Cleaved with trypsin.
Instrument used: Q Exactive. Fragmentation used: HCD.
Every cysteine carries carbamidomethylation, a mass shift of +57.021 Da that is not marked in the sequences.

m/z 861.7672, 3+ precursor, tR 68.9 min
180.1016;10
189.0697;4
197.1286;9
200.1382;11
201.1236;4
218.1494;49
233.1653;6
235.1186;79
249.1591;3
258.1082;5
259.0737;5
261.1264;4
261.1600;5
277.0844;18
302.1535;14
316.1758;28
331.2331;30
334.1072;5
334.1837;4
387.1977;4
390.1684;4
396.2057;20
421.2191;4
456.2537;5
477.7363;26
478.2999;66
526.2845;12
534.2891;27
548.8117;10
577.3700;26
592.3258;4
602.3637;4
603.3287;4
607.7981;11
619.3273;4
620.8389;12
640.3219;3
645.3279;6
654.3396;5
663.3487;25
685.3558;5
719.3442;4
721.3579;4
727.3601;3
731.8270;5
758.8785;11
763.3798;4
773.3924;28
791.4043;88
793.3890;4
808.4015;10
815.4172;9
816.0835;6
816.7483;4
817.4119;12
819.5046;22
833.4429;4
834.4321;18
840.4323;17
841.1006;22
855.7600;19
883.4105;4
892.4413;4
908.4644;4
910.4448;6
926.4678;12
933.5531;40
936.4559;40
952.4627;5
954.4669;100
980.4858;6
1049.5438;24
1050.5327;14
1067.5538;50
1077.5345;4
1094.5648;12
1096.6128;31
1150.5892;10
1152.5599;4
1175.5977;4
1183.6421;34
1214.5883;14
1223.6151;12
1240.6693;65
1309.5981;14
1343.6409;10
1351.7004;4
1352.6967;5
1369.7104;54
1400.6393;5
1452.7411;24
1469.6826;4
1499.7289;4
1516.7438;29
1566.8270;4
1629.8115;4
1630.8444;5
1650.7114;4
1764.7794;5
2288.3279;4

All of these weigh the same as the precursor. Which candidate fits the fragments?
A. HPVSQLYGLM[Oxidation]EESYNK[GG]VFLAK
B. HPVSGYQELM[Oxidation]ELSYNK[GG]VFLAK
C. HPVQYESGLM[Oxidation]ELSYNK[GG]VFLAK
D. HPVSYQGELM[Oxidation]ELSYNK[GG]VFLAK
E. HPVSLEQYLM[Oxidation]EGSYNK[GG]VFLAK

E, that is, HPVSLEQYLM[Oxidation]EGSYNK[GG]VFLAK. The counts of b and y ions that match are 17 for A, 16 for B, 15 for C, 16 for D and 33 for E.

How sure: 99%
Peak labels:
197.1286 internal-PV
200.1382 y2-18
201.1236 y2-17
218.1494 y2
233.1653 internal-FL-28
235.1186 b2
258.1082 internal-EQ
259.0737 internal-M[Oxidation]E-18
261.1264 internal-LM[Oxidation]
261.1600 internal-FL
277.0844 internal-M[Oxidation]E
316.1758 b3-18
331.2331 y3
334.1072 internal-M[Oxidation]EG
334.1837 b3
387.1977 b7-18^2+
390.1684 internal-LM[Oxidation]E
396.2057 b7^2+
421.2191 b4
456.2537 internal-NK[GG]V
477.7363 b8^2+
478.2999 y4
526.2845 internal-PVSLE
548.8117 y8^2+
577.3700 y5
592.3258 y9^2+
602.3637 internal-K[GG]VFL
607.7981 b10^2+
620.8389 y10^2+
645.3279 b6-18
663.3487 b6
685.3558 y11^2+
758.8785 y12^2+
773.3924 b7-18
791.4043 b7
815.4172 y13^2+
816.0835 y20^3+
819.5046 y6
840.4323 precursor-64^3+
855.7600 precursor-18^3+
926.4678 a8
933.5531 y7
936.4559 b8-18
952.4627 y15-17^2+
954.4669 b8
1049.5438 b9-18
1050.5327 b9-17
1067.5538 b9
1096.6128 y8
1150.5892 b10-64
1183.6421 y9
1214.5883 b10
1223.6151 y20^2+
1240.6693 y10
1343.6409 b11
1351.7004 y11-18
1352.6967 y11-17
1369.7104 y11
1400.6393 b12
1452.7411 y12-64
1469.6826 b13-18
1499.7289 y12-17
1516.7438 y12
1629.8115 y13
1764.7794 b15